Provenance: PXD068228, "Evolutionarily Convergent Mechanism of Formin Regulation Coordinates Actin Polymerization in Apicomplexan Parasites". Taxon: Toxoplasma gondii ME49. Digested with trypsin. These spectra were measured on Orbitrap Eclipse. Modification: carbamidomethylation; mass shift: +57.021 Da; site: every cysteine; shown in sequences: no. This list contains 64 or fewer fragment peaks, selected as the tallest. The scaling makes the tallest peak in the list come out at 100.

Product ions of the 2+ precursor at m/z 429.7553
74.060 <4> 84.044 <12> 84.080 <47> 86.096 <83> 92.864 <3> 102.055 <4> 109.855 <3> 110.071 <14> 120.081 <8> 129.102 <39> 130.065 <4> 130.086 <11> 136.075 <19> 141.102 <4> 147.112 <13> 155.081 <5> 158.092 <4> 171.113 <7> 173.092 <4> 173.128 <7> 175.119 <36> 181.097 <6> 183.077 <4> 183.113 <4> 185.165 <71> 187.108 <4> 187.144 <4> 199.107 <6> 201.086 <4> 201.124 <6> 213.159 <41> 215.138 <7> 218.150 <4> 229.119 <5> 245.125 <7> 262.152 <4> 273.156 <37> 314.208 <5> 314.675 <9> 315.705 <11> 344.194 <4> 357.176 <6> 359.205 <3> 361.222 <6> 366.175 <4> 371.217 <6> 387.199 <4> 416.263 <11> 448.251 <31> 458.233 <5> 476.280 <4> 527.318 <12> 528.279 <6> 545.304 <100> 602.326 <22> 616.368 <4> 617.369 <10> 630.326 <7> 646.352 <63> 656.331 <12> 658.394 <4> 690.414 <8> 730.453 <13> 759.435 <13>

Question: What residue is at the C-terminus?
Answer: Arginine (R)

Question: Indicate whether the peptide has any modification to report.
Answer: No modification to report.

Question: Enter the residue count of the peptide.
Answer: Peptide length = 8 residues.

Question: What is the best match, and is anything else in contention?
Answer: VLTPSVSR (99%)

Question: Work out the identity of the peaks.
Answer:
* 175.119 = y1
* 262.152 = y2
* 361.222 = y3
* 448.251 = y4
* 545.304 = y5
* 273.156 = y5^2
* 646.352 = y6
* 759.435 = y7
* 213.159 = b2
* 314.208 = b3
* 158.092 = y1-NH3
* 245.125 = y2-NH3
* 344.194 = y3-NH3
* 528.279 = y5-NH3
* 314.675 = y6-H2O^2
* 371.217 = y7-H2O^2
* 185.165 = a2
* 171.113 = internal TP-CO
* 181.097 = internal TP-H2O
* 187.108 = internal SV
* 187.144 = internal LT-CO
* 199.107 = internal TP
* 215.138 = internal LT
* 74.060 = immonium T
* 86.096 = immonium L/I

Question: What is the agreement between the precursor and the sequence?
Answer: The error is -1.2 ppm, given a calculated m/z of 429.7558.

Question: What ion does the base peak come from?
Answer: m/z: 545.304 | Ion: y5 | Description: the last 5 residues (PSVSR), charge 1+